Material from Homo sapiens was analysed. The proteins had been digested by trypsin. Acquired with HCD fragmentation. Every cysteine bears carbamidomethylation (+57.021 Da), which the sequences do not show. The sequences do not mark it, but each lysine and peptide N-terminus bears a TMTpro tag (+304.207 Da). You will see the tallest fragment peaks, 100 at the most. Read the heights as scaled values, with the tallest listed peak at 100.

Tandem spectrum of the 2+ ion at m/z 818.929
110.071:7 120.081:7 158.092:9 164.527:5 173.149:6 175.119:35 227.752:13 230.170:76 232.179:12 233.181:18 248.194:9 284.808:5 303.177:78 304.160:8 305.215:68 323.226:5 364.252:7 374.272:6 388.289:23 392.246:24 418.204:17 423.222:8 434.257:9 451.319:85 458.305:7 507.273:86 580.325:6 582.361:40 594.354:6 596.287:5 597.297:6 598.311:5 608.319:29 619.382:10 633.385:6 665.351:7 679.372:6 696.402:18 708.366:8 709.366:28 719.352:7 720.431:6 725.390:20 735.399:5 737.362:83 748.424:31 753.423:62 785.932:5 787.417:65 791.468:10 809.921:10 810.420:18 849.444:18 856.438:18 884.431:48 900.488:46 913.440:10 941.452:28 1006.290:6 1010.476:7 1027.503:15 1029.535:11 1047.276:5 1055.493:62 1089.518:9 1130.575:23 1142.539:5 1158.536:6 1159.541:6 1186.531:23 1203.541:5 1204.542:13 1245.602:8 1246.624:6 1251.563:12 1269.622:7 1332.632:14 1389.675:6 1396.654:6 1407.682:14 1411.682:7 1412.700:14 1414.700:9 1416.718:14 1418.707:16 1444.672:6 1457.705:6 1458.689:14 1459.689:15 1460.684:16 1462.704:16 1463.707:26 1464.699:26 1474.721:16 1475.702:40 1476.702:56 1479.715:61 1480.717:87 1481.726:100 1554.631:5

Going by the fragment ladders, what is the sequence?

In neutral form, the 2+ precursor at m/z 818.929 has a mass of 1635.843 Da.

y series, read from the C-terminus, beginning at water plus a proton (19.018):
y1 451.319: +432.301 = K(+304.21)
y2 582.361: +131.042 = M
y3 696.402: +114.041 = N
y4 753.423: +57.021 = G
y5 900.488: +147.065 = F
y6 1029.535: +129.047 = E
y7 1130.575: +101.040 = T
y8 1245.602: +115.027 = D
Last y ion to whole peptide (MH+): 391.25 = S with the terminal +304.21

b series, reading in from the N-terminus, initial value a proton (1.007):
b1 392.246: +391.239 = S with the terminal +304.21
b2 507.273: +115.027 = D
b3 608.319: +101.046 = T
b4 737.362: +129.043 = E
b5 884.431: +147.069 = F
b6 941.452: +57.021 = G
b7 1055.493: +114.041 = N
b8 1186.531: +131.038 = M
From: last b ion; to: whole peptide (MH+ - H2O); difference: 432.31 = K(+304.21)

Matched peptide: SDTEFGNMK. Calculated mass: 1635.842 Da.

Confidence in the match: confident, 99%
Ion assignments: b2 507.27, y1 451.32, b4 737.36, cleaved tag 305.22, y4 753.42, b7 1055.49, b5 884.43, y5 900.49, y2 582.36, b3 608.32, a4 709.37, b6 941.45, b1 392.25, b8 1186.53, y7 1130.58, p-NH3^2 810.42, a5 856.44, y3 696.40, a7 1027.50, y6 1029.54, p-H2O^2 809.92, y8 1245.60, b4-H2O 719.35, F immonium 120.08, a1 364.25, y3-NH3 679.37, a3 580.33, a8 iso1 1159.54, a8 1158.54